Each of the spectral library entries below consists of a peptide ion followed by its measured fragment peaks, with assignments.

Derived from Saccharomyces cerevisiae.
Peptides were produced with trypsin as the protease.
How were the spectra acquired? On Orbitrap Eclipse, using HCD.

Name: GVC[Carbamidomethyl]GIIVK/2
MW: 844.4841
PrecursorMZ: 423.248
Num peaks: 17
157.097 11 b(2)
160.316 11
169.914 10
175.118 12
181.634 38
237.033 14
246.180 19 y(2)
284.196 19 int(GII)
303.147 15
331.142 90 int(C[Carbamidomethyl]GI)
359.263 28 y(3)
386.823 15
444.226 30 int(C[Carbamidomethyl]GII)
529.370 25 y(5)
582.305 15 b(6)-H2O
689.398 100 y(6)
1170.189 15
Confidence in the match: 98%

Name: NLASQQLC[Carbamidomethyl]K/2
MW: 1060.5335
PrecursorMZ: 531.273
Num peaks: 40
155.117 7
157.133 6 int(LA-CO)
175.118 5
181.628 10
181.647 6
183.111 11
185.127 9 int(LA)
200.138 73 a(2)
201.122 16
215.139 6
216.132 5
228.132 25 b(2)
234.143 38
253.190 5
282.143 5 b(3)-NH3
298.212 7
299.171 10 b(3)
307.142 16 y(2)
345.211 7
347.227 24
385.245 8
409.236 6
409.737 16
416.262 14
420.230 8 y(3)
467.721 5
514.255 5 b(5)
522.759 5 p-NH3++
528.271 7
548.281 8 y(4)
645.326 6
676.343 6 y(5)
763.373 44 y(6)
816.386 5
817.384 5 y(7)-NH3
833.403 7
834.410 100 y(7)
849.411 5
957.480 20
965.452 8
Confidence in the match: 99%